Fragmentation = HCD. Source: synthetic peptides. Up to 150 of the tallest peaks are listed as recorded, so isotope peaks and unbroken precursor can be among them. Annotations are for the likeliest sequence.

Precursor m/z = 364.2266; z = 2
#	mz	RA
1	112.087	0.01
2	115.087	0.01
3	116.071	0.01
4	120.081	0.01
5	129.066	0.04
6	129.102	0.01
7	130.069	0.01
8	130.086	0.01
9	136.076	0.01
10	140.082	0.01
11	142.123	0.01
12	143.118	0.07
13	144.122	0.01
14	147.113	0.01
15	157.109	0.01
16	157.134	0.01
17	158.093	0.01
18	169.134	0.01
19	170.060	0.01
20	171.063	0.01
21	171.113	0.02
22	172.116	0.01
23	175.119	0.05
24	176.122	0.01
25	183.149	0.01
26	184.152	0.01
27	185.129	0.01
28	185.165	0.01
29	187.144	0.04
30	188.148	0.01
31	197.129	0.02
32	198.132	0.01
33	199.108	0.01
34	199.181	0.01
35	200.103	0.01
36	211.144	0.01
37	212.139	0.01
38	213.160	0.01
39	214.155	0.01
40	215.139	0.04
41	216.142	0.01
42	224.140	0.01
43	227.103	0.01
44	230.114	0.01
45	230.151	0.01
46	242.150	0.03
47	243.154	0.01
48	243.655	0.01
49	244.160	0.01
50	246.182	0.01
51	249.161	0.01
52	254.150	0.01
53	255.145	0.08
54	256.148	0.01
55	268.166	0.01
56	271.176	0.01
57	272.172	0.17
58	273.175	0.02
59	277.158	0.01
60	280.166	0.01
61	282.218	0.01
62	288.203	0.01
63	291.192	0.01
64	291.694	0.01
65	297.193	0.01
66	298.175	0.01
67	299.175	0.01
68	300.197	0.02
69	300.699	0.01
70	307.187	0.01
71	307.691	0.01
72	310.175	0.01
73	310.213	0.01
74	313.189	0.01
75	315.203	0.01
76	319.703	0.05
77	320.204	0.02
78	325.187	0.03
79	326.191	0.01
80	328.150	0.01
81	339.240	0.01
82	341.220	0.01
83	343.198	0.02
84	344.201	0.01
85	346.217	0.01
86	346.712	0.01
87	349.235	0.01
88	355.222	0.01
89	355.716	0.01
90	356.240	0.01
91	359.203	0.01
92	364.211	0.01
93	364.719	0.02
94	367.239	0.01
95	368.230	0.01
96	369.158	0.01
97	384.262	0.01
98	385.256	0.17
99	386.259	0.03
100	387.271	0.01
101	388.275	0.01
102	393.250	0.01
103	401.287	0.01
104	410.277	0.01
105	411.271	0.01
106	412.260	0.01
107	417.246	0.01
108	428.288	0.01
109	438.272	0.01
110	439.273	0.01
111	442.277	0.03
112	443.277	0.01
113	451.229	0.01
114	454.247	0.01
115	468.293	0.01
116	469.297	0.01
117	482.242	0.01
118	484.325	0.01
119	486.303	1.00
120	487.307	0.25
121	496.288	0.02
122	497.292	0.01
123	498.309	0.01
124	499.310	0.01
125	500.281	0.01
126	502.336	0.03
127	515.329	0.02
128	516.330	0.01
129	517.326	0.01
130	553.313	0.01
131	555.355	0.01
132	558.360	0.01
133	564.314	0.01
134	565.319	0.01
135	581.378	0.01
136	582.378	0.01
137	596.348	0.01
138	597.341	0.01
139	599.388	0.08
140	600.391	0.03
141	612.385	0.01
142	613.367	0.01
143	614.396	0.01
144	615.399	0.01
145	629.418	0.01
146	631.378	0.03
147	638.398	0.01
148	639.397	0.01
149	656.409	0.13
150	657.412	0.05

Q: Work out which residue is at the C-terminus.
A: R (arginine).

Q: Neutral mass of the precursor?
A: The neutral mass is 726.439 Da, from (m/z − 1.00728) × 2.

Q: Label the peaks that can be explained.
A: [(112.087, "imm R-NH3"), (129.066, "b2+"), (130.069, "b2+ 13C"), (143.118, "int. GI-CO"), (144.122, "int. GI-CO 13C"), (157.109, "y1-H2O+"), (158.093, "y1-NH3+"), (171.113, "int. GI"), (172.116, "int. GI 13C"), (175.119, "y1+"), (176.122, "y1+ 13C"), (183.149, "int. IP-CO"), (184.152, "int. IP-CO 13C"), (187.144, "int. IT-CO"), (188.148, "int. IT-CO 13C"), (197.129, "int. IT-H2O"), (198.132, "int. IT-H2O 13C"), (211.144, "int. IP"), (214.155, "a3+"), (215.139, "int. IT"), (216.142, "int. IT 13C"), (224.140, "b3-H2O+"), (242.150, "b3+"), (243.154, "b3+ 13C"), (243.655, "y4++"), (244.160, "y4++ 13C"), (255.145, "y2-NH3+"), (256.148, "y2-NH3+ 13C"), (272.172, "y2+"), (273.175, "y2+ 13C"), (291.192, "y5-H2O++"), (291.694, "y5-H2O++ 13C"), (300.197, "y5++"), (300.699, "y5++ 13C"), (315.203, "a4+"), (319.703, "y6-H2O++"), (320.204, "y6-H2O++ 13C"), (325.187, "b4-H2O+"), (326.191, "b4-H2O+ 13C"), (343.198, "b4+"), (344.201, "b4+ 13C"), (355.222, "prec-H2O++"), (355.716, "prec-NH3++"), (368.230, "y3-NH3+"), (385.256, "y3+"), (386.259, "y3+ 13C"), (438.272, "b5-H2O+"), (439.273, "b5-H2O+ 13C"), (468.293, "y4-H2O+"), (469.297, "y4-H2O+ 13C"), (486.303, "y4+"), (487.307, "y4+ 13C"), (581.378, "y5-H2O+"), (582.378, "y5-H2O+ 13C"), (599.388, "y5+"), (600.391, "y5+ 13C"), (638.398, "y6-H2O+"), (639.397, "y6-H2O+ 13C"), (656.409, "y6+"), (657.412, "y6+ 13C")]

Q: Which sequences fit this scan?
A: AGITIPR - 0.99

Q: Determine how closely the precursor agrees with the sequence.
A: Theoretical m/z = 364.2267, thus error = -0.2 ppm.

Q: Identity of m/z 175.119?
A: Assignment for m/z 175.119: y1+, i.e. the last residue (R), charge 1+.

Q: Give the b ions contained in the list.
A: b2, b3 and b4.

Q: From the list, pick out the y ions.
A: y1, y2, y3, y4, y5 and y6.